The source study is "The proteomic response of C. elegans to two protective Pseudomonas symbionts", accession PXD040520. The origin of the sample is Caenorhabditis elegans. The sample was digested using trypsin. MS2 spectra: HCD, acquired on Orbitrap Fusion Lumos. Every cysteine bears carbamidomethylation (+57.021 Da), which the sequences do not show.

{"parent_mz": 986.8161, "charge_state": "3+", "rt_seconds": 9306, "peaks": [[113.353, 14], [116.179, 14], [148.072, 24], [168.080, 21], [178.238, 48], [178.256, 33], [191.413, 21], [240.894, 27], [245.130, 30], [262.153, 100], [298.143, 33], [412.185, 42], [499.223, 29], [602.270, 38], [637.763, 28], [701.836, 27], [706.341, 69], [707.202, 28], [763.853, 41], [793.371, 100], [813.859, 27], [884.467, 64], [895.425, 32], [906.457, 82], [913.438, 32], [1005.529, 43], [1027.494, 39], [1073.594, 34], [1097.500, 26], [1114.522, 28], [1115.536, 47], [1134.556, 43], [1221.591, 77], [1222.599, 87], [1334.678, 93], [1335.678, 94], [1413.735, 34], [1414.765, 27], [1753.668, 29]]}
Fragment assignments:
- y(2) +SR, 262.153
- y(6), 706.341
- y(7) +S, 793.371
- y(8) +I, 906.457
- y(9) +V, 1005.529
- y(10) +E, 1134.556
- y(11) +S, 1221.591
- y(12) +L, 1334.678
- b(8), 913.438
- b(9) +N, 1027.494
- b(10) +S, 1114.522
- y(5)-NH3, 602.270
- b(8)-H2O, 895.425
- b(10)-NH3, 1097.500
- internal-PAE, 298.143
- internal-PAEN, 412.185
- y(11) isotope, 1222.599
- y(12) isotope, 1335.678
Peptide candidates:
- TTHFDPTLNSPAENVLSEVISSEIDSR (confidence 90%)
Modified residues: none | Calculated monoisotopic mass: 2957.4254 Da | Share of listed intensity explained: 62% | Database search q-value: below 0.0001 | Source protein: Anaphase-promoting complex subunit 1 (apc-17, Q17883) | Order taken from the database: T1-L8, P11-V15, S22-D25, S26-R27